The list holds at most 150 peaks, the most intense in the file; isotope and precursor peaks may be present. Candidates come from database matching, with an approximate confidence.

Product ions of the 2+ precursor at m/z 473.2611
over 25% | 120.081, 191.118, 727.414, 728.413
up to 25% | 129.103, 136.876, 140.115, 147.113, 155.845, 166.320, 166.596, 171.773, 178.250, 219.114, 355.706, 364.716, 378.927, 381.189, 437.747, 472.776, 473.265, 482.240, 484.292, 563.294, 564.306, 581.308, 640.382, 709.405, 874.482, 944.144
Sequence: AFSGVHTVK
Assignment confidence: 99%
Modifications: none | Chemical formula: C43H68N12O12 | Error: -0.3 ppm | Bond coverage: 5 of 8 | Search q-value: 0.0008 | Protein's organism: Caenorhabditis elegans | Order not fixed by the main ion series: G4-V5, H6-V8
Ions assigned: 147.11 is y1; 484.29 is y4; 640.38 is y6; 727.41 is y7; 874.48 is y8; 437.75 is y8(2+); 219.11 is b2; 129.10 is y1-H2O; 709.41 is y7-H2O; 191.12 is a2; 473.27 is p(2+); 381.19 is SGVH internal; 120.08 is immonium F; 728.41 is y7 13C

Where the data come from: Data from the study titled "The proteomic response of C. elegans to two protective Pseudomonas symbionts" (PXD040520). Organism: Caenorhabditis elegans. About 1,500 worms per replicate were lysed with SDS/guanidinium buffer, sonicated with glass beads, reduced, alkylated and digested by SP3. Label-free DDA HCD nanoLC-MS/MS used a 2 h gradient on a 50 cm C18 column with an Orbitrap Fusion Lumos. Recorded for this sample: material: whole body; genotype: wild type; treatment: Escherichia coli OP50 (control); time: 12 h post L4 (young adult); medium: peptone-free medium plates. Cleavage enzyme: trypsin. The fragmentation method was HCD, and the measurements were made on Orbitrap Fusion Lumos.